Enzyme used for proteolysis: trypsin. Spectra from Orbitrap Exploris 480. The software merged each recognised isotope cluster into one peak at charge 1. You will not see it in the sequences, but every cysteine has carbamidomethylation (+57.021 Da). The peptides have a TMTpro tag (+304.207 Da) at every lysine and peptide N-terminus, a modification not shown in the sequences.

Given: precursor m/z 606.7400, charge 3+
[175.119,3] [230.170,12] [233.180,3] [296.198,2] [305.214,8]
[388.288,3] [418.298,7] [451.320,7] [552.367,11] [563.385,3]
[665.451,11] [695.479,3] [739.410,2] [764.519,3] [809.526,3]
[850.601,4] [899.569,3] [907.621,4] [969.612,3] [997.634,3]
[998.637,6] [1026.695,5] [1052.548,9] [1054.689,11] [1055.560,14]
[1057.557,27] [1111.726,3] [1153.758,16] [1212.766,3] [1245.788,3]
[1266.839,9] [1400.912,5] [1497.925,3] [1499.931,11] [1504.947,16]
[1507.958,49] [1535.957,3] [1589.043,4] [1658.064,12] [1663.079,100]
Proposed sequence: LKGFVLTK
Reliability: 99%
Competing matches: none close
Modified residues: only the fixed ones; Chemical formula: C68[13C]21H151N13[15N]6O19; Precursor mass error: +1.2 ppm; Bond coverage: 7 of 7; Measured neutral mass: 1817.198 Da; Order taken from the database: none
Explained peaks: 305.21 -> tag ion, 418.30 -> b1+, 451.32 -> y1+, 552.37 -> y2+, 665.45 -> y3+, 764.52 -> y4+, 850.60 -> b2+, 907.62 -> b3+, 1026.70 -> a4+, 1054.69 -> b4+, 1153.76 -> b5+, 1266.84 -> b6+, 1400.91 -> y7+